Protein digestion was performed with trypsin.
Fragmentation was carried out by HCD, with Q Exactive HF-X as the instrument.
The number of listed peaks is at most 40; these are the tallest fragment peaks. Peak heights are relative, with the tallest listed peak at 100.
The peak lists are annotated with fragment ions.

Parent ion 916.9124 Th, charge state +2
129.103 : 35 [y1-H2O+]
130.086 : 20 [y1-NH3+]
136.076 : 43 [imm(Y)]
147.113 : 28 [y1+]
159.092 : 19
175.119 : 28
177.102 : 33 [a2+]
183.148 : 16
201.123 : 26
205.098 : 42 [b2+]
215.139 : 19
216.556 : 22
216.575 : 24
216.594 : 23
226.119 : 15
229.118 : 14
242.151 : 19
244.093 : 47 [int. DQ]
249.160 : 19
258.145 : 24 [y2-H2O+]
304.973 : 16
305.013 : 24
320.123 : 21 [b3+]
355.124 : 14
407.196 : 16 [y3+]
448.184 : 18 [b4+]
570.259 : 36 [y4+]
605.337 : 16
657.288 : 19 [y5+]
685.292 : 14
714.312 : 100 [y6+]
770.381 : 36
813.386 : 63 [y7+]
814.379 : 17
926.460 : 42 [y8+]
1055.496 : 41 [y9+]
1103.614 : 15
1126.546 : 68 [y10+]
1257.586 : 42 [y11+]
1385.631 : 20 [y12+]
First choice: GFDQQMAEIVGSYMEK
Estimated probability: 99%
Modified residues: none | Chemical formula: C79H121N19O27S2 | Calculated mass: 1831.8121 Da | Intensity explained: 66%